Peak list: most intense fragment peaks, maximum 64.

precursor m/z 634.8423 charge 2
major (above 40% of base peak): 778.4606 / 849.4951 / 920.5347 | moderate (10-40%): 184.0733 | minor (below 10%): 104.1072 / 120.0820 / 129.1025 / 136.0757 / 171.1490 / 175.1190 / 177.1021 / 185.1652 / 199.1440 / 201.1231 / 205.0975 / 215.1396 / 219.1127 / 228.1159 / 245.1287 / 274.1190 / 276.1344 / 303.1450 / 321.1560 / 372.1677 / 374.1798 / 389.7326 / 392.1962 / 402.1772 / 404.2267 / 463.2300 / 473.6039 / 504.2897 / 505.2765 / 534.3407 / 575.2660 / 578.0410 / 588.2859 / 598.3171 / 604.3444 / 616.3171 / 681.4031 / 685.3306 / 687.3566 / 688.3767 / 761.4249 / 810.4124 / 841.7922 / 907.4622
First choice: GSGFAAPFFIVR - very high
Mods: none
Chemical formula: C62H89N15O14
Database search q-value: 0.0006
Source protein: Cytochrome c oxidase subunit 7C, mitochondrial (Cox7c, P17665)
Position in protein: 46-57
Organism: Mus musculus
Termini: one end was not made by the enzyme
Identified fragments: 120.0820 -> imm(F); 175.1190 -> y(1); 177.1021 -> int GF-CO; 184.0733 -> b(3)-H2O; 205.0975 -> int GF; 219.1127 -> int FA; 245.1287 -> int PF; 276.1344 -> int GFA; 389.7326 -> y(6)^2; 392.1962 -> int PFF; 402.1772 -> b(5)-H2O; 463.2300 -> int APFF; 534.3407 -> y(4); 588.2859 -> b(7); 681.4031 -> y(5); 761.4249 -> y(6)-NH3; 778.4606 -> y(6); 849.4951 -> y(7); 920.5347 -> y(8)

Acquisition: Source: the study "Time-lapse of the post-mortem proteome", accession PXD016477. The sample is from Mus musculus. Sample details: strain: CBB6F1; material: mandible (dentary); genotype: wild type; treatment: post-mortem at 21 °C; time: 24 h post-mortem. Proteins were proteolysed with trypsin. Source instrument: Q Exactive.